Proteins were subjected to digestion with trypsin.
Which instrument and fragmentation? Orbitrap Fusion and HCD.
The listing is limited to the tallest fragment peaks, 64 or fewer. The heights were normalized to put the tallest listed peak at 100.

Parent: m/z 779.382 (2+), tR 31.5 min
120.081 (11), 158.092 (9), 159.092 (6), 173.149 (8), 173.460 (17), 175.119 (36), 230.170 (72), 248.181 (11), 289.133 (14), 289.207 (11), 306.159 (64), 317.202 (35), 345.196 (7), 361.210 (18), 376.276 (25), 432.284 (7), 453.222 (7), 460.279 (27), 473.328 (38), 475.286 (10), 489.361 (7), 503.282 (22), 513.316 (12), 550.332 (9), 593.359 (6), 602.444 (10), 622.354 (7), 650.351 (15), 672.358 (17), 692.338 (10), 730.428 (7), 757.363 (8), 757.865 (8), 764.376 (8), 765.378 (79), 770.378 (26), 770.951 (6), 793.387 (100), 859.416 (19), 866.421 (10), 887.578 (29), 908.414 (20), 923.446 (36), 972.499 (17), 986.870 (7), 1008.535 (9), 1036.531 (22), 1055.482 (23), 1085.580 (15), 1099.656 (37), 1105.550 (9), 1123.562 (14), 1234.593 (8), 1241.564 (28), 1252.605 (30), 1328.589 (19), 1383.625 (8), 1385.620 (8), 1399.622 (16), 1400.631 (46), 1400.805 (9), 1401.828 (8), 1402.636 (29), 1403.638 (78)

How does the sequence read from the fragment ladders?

With m/z 779.382 and charge 2+, the precursor has a neutral mass of 1556.749 Da.

Reading the y ions from the C-terminus, with water plus a proton (19.018) as the start:
y1 175.119: +156.101 = R
y2 306.159: +131.040 = M
y ion 692.338: +386.179 = a stretch that the mass alone does not identify
y ion 793.387: +101.049 = T
y ion 908.414: +115.027 = D
y ion 1055.482: +147.068 = F
y ion 1241.564: +186.082 = W
MH+ exceeds the last y ion by 316.19, corresponding to S with the terminal +229.16

Starting from a proton (1.007), the b series reads from the N-terminus:
b1 317.202: +316.195 = S with the terminal +229.16
b2 503.282: +186.080 = W
b3 650.351: +147.069 = F
b4 765.378: +115.027 = D
b5 866.421: +101.043 = T
b6 923.446: +57.025 = G
b7 1036.531: +113.085 = L/I
b8 1123.562: +87.031 = S
b9 1252.605: +129.043 = E
The whole peptide (MH+ - H2O) lies 287.14 above the last b ion, matching perhaps M + R, or T + W (order unknown)

The matched sequence, (tmt)-SWFDTGLSEMR, has a theoretical mass of 1556.750 Da. The mass differences alone cannot distinguish L from I.

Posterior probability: 99%
Ions assigned: 793.387 is y7, 765.378 is b4, 230.170 is intact tag, 306.159 is y2, 923.446 is b6, 175.119 is y1, 317.202 is b1, 1252.605 is b9, 1241.564 is y10, 770.378 is precursor-H2O++, 1055.482 is y9, 503.282 is b2, 1036.531 is b7, 908.414 is y8, 650.351 is b3, 289.133 is y2-NH3, 1123.562 is b8, 289.207 is a1, 120.081 is imm(F), 692.338 is y6, 475.286 is a2, 866.421 is b5, 1008.535 is a7, 1105.550 is b8-H2O, 158.092 is y1-NH3, 1234.593 is b9-H2O, 622.354 is a3, 159.092 is imm(W)